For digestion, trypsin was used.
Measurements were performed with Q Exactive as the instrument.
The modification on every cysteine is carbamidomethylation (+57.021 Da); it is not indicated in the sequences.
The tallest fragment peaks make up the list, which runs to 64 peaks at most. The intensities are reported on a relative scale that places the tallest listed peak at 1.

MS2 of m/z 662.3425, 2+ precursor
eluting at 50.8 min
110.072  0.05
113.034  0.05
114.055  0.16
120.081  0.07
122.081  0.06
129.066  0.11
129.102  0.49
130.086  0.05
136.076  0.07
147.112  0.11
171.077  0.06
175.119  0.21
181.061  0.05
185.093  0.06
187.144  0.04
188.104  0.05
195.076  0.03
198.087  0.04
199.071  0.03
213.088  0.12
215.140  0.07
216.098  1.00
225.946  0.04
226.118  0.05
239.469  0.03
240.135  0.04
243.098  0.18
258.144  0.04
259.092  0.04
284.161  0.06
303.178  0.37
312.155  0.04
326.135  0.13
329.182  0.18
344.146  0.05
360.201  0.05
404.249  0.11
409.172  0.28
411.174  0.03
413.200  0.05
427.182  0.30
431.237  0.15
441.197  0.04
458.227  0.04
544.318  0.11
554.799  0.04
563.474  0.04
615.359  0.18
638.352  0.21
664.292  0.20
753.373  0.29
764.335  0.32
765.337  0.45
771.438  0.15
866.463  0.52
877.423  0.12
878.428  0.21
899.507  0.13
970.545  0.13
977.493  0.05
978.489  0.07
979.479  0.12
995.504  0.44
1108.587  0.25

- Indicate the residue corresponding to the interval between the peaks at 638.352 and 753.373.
  Peak-to-peak difference 115.021; matches aspartate (D), residue mass 115.027.

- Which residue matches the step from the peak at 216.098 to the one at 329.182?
  Observed 113.084, residue mass 113.084, matched to leucine or isoleucine (L/I).

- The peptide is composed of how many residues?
  Peptide length = 11 residues.

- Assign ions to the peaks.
  b(2): 216.098
y(7): 866.463
y(1)-18: 129.102
y(8): 995.504
y(6): 753.373
y(9): 1108.587
y(5): 638.352
b(3): 329.182
y(1): 147.112
y(3): 404.249
y(8)-17: 978.489
imm F: 120.081
y(8)-18: 977.493
a(2): 188.104
y(1)-17: 130.086
y(2)-18: 258.144
b(3)-17: 312.155
b(4)-17: 441.197
b(4): 458.227
y(9)^2: 554.799
b(2)-18: 198.087
b(2)-17: 199.071

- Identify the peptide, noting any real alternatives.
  {"TNLELDSFKEK": "99%"}

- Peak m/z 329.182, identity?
  The ion b(3) gives the peak at m/z 329.182; it corresponds to the first 3 residues (TNL), charge 1+.